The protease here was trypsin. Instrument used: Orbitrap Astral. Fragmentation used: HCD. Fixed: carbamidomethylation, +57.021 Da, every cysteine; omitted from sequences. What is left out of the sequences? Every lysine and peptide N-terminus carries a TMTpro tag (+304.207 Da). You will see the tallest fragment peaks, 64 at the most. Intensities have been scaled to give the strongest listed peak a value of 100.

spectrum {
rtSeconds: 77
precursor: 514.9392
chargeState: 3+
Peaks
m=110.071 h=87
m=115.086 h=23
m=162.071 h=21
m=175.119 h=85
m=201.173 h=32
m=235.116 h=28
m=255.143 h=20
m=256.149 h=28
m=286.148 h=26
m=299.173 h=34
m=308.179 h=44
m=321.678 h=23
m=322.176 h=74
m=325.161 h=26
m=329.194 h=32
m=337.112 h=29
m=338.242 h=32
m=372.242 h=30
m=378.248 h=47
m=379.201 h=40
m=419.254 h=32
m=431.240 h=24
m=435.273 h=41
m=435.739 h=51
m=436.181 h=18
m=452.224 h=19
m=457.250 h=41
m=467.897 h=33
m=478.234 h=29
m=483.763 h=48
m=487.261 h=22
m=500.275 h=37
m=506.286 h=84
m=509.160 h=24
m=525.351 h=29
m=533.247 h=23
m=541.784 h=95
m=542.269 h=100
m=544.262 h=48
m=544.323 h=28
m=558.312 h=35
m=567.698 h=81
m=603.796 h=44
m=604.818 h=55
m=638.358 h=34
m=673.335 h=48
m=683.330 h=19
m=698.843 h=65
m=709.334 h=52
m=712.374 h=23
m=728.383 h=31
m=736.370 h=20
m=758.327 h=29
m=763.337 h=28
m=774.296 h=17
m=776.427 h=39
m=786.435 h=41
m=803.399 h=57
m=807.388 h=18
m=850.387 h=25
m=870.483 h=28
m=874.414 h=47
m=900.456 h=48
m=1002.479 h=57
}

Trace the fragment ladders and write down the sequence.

The precursor ion at m/z 514.9392 carries charge 3+, so its neutral mass is 1541.796 Da.

y-ion ladder, read starting at the C-terminus, from H2O plus a proton (19.018):
y1 175.119: +156.101 = R
y3 431.240: +256.121 = tentatively Q + Q
y5 673.335: +242.095 = possibly N + Q
y6 786.435: +113.100 = L/I
Delta mass, final y ion to intact peptide (MH+): 756.37 = a stretch that the mass alone does not identify

b series, reading in from the N-terminus, initial value a proton (1.007):
b1 419.254: +418.247 = N with the terminal +304.21
b2 506.286: +87.032 = S
b? 870.483: +364.197 = a stretch that the mass alone does not identify

From b 506.286, y 786.435 and the neutral mass: 251.09 = possibly H + N

These singly charged ions give only part of the sequence: NS(251.09 Da)L(242.095 Da)(256.121 Da)R. Read L as L or I.

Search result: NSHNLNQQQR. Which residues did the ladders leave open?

Gap 251.09 -> HN (251.102)
Gap 242.095 -> NQ (242.102)
Gap 256.121 -> QQ (256.117)
Peptide mass: 1541.798 Da (calculated).

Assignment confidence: high, 99%
Ion assignments:
110.07	H immonium
175.12	y1
286.15	y2-NH3
322.18	b3++
379.20	b4++
419.25	b1
431.24	y3
435.74	b5++
452.22	int. SHNL
483.76	b6-H2O++
506.29	b2
542.27	y4-NH3
673.34	y5
786.44	y6
870.48	b5
900.46	y7